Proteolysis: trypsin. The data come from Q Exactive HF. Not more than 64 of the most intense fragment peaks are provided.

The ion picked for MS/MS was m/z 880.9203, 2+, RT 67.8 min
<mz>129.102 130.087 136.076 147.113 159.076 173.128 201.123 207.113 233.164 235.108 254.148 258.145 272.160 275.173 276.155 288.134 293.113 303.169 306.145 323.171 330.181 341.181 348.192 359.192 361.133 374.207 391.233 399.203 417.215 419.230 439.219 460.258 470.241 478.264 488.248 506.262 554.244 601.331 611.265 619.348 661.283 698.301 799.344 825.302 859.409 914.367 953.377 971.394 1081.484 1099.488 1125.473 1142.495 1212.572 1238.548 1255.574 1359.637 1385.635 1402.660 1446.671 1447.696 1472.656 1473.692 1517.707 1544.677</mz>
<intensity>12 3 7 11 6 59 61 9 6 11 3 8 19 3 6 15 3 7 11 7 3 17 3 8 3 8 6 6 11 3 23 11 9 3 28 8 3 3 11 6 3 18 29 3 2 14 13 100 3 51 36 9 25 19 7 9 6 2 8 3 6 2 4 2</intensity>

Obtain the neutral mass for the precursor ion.
Neutral mass = 2 × (m/z − 1.00728) = 1759.826 Da.

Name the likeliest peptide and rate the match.
SLASFIK[+43.0058]GDTSGDYEK
Match probability: 90%
Could also be: none

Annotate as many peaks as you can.
- y1-H2O, 129.102
- y1-NH3, 130.087
- imm. Y, 136.076
- y1, 147.113
- int AS, 159.076
- a2, 173.128
- b2, 201.123
- int SF-CO, 207.113
- int SF, 235.108
- b3-H2O, 254.148
- y2-H2O, 258.145
- b3, 272.160
- y2, 276.155
- int ASF-H2O, 288.134
- int YE, 293.113
- int ASF, 306.145
- int SFI-H2O, 330.181
- b4-H2O, 341.181
- int SFI, 348.192
- b4, 359.192
- int GDTS, 361.133
- int LASF, 419.230
- y3, 439.219
- a5, 478.264
- b5-H2O, 488.248
- b5, 506.262
- y4, 554.244
- b6-H2O, 601.331
- y5, 611.265
- b6, 619.348
- y6, 698.301
- y7, 799.344
- y8, 914.367
- y9-H2O, 953.377
- y9, 971.394
- y10-NH3, 1125.473
- y10, 1142.495
- y11-NH3, 1238.548
- y11, 1255.574
- y12-NH3, 1385.635
- y12, 1402.660
- y13-NH3, 1472.656

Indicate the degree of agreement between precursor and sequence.
theoretical_mz=880.9205; error=-0.2 ppm.

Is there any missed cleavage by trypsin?
Zero missed sites.

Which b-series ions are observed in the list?
b2, b3, b4, b5 and b6.